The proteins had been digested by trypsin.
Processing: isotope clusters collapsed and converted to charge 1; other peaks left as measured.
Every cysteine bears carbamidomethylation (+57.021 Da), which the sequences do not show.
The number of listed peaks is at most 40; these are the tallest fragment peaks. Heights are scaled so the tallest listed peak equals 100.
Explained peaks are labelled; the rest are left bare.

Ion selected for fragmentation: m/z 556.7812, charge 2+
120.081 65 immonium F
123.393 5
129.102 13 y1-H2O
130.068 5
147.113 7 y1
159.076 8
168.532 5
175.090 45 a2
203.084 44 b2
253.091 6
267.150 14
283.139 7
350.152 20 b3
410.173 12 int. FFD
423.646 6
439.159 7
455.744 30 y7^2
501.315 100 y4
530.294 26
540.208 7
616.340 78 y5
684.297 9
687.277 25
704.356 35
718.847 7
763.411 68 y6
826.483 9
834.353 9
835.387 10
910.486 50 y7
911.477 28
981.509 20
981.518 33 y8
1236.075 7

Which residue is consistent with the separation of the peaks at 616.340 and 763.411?
Delta = 147.071; match: phenylalanine (F) (residue mass 147.068).

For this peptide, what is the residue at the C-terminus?
Lysine [K].

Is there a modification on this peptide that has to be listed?
No, none.

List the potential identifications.
1. MAFFDPTRK (confidence 99%)

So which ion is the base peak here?
The signal at m/z 501.315 corresponds to y4, namely the last 4 residues (PTRK), charge 1+.

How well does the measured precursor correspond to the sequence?
Against the calculated m/z of 556.7815, the error is -0.5 ppm.